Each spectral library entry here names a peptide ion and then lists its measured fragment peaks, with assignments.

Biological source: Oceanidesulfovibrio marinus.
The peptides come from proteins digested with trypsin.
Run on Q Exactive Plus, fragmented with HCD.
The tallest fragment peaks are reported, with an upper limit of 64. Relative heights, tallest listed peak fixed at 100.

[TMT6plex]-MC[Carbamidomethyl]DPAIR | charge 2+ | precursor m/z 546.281
1031.475 | 2
934.428 | 4
933.434 | 2
917.440 | 3 = b6
889.447 | 1 = a6
804.357 | 8 = b5
776.361 | 2 = a5
740.871 | 3
740.368 | 2
731.349 | 1 = y6
695.343 | 6
653.382 | 1
639.828 | 3
636.267 | 73 = b3
635.265 | 3
564.282 | 6
548.323 | 3
521.240 | 3 = b2
513.837 | 1
456.292 | 100 = y4
439.265 | 5 = y4-17
438.282 | 1 = y4-18
433.296 | 3
377.230 | 1
376.728 | 1
376.275 | 2
367.163 | 2
361.210 | 5 = b1
359.212 | 4
333.215 | 2 = a1
331.217 | 2
327.194 | 4
282.181 | 2 = PAI internal
277.660 | 3
271.176 | 4 = y2-17
263.663 | 8
248.180 | 21
230.170 | 12 = cleaved tag
220.659 | 4
175.119 | 23 = y1
169.097 | 2 = PA internal
158.092 | 3 = y1-17
156.113 | 1
112.087 | 2 = R-17 immonium
110.071 | 2
100.112 | 1
Match confidence: 0.98